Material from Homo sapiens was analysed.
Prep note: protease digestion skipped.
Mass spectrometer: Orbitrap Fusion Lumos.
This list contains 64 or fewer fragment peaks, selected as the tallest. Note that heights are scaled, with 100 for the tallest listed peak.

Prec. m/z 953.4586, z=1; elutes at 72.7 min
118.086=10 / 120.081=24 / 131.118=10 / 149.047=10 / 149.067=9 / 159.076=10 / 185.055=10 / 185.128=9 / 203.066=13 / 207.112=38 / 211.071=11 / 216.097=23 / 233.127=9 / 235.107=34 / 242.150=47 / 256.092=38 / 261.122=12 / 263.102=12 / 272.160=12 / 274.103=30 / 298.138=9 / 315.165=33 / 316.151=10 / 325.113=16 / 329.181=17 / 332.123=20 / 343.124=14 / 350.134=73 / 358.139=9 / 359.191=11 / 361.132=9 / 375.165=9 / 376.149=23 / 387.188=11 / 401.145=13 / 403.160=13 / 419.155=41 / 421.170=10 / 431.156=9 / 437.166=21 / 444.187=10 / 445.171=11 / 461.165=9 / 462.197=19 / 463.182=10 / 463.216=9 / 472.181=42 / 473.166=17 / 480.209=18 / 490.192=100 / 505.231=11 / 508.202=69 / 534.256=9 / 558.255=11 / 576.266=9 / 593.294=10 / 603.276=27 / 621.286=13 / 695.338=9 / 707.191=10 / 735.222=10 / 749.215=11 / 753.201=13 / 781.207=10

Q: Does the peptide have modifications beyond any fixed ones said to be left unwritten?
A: No reportable modification.

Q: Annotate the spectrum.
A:
y1: 118.086
imm(F): 120.081
a2: 207.112
b2: 235.107
internal DSA-H2O: 256.092
internal SAL: 272.160
internal DSA: 274.103
y3-H2O: 315.165
internal LQS: 329.181
b3: 350.134
internal DSAL: 387.188
b4-H2O: 419.155
internal FDSA: 421.170
b4: 437.166
a5: 480.209
b5-H2O: 490.192
b5: 508.202
a6: 593.294
b6-H2O: 603.276
b6: 621.286

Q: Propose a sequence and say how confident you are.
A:
#1 SFDSALQSV - 0.99